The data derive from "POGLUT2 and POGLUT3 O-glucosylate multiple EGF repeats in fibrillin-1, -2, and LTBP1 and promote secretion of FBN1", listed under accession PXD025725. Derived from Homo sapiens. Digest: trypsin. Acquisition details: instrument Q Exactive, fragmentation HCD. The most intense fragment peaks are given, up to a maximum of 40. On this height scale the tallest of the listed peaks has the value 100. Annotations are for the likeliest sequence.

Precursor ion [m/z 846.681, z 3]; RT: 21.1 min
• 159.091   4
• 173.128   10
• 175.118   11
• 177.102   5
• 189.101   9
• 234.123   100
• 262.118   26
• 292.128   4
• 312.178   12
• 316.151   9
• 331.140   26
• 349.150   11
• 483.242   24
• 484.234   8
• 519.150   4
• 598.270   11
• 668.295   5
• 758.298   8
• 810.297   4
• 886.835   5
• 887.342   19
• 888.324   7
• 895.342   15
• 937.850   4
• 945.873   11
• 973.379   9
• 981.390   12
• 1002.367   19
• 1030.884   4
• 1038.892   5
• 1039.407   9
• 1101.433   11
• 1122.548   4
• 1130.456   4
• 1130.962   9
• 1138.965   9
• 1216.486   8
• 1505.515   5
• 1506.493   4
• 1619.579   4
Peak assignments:
175.118	y1
312.178	y2
483.242	y4
598.270	y5
758.298	y6
887.342	y7
1002.367	y8
1101.433	y9
1619.579	y13
810.297	y13²⁺
895.342	y15²⁺
945.873	y16²⁺
981.390	y17²⁺
1038.892	y18²⁺
1138.965	y20²⁺
262.118	b2
349.150	b3
886.835	y15-NH3²⁺
1130.456	y20-NH3²⁺
331.140	b3-H2O
234.123	a2
316.151	internal-SLD
519.150	internal-NC(cam)ED
1130.962	y20-NH3²⁺ iso1
Candidates:
1) (cam)-GFSLDATGLNC(cam)EDVDEC(cam)DGNHR: favoured
Measured neutral mass: 2537.021 Da